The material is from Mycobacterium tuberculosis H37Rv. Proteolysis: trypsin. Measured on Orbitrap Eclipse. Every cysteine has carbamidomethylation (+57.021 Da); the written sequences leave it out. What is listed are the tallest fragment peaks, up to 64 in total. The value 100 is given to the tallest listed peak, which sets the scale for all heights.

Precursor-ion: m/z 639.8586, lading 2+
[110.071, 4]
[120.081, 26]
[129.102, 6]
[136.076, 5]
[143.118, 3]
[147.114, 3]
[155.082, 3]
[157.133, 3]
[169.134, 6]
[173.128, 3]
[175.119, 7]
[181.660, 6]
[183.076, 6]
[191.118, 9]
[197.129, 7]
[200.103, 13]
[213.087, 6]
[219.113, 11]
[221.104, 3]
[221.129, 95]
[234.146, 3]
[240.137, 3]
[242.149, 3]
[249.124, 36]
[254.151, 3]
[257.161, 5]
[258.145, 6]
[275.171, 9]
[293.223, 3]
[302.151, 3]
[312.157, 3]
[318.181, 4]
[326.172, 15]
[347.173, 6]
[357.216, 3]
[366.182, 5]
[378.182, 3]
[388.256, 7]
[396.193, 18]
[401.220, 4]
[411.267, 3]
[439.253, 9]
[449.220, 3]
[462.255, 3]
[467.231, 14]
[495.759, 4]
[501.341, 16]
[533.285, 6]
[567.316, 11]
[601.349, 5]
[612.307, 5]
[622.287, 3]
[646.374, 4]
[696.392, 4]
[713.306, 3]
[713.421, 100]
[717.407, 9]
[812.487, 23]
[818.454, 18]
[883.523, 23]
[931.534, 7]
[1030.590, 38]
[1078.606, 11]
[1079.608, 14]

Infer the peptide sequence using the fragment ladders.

The precursor ion (m/z 639.8586, charge 2+) has a neutral mass of 1277.703 Da.

y series, C-terminal end first, starting from the mass of water plus a proton (19.018):
y1 147.114: +128.096 = K
y2 275.171: +128.057 = Q
y3 388.256: +113.085 = L/I
y4 501.341: +113.085 = L/I
y6 713.421: +212.080 = a gap that may be D + P (this step gives no order)
y7 812.487: +99.066 = V
y8 883.523: +71.036 = A
y9 1030.590: +147.067 = F
The gap from the last y ion to the whole peptide (MH+) is 248.12, which corresponds to a gap that may be F + T (this step gives no order)

b series, reading in from the N-terminus, initial value a proton (1.007):
b2 249.124: +248.117 = a gap that may be F + T (this step gives no order)
b3 396.193: +147.069 = F
b4 467.231: +71.038 = A

These singly charged ions give only part of the sequence: <gap 248.117>FAV<gap 212.080>LLQK. Mass does not tell L from I, so L stands for either.

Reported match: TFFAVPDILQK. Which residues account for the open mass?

Gap 248.117 -> TF (248.116)
Gap 212.080 -> PD (212.080)
The peptide's calculated mass is 1277.702 Da.

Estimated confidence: 99%
Ions assigned: {"120.081": "Imm-F", "129.102": "y(1)-H2O", "147.114": "y(1)", "169.134": "int. VP-CO", "191.118": "int. FA-CO", "197.129": "int. VP", "213.087": "int. PD", "219.113": "int. FA", "221.129": "a(2)", "242.149": "int. LQ", "249.124": "b(2)", "257.161": "y(2)-H2O", "258.145": "y(2)-NH3", "275.171": "y(2)", "312.157": "int. VPD", "318.181": "int. FAV", "326.172": "int. PDI", "357.216": "y(6)++", "366.182": "int. FFA", "378.182": "b(3)-H2O", "388.256": "y(3)", "396.193": "b(3)", "439.253": "int. PDIL", "449.220": "b(4)-H2O", "467.231": "b(4)", "501.341": "y(4)", "567.316": "int. PDILQ", "696.392": "y(6)-NH3", "713.421": "y(6)", "812.487": "y(7)", "883.523": "y(8)", "1030.590": "y(9)"}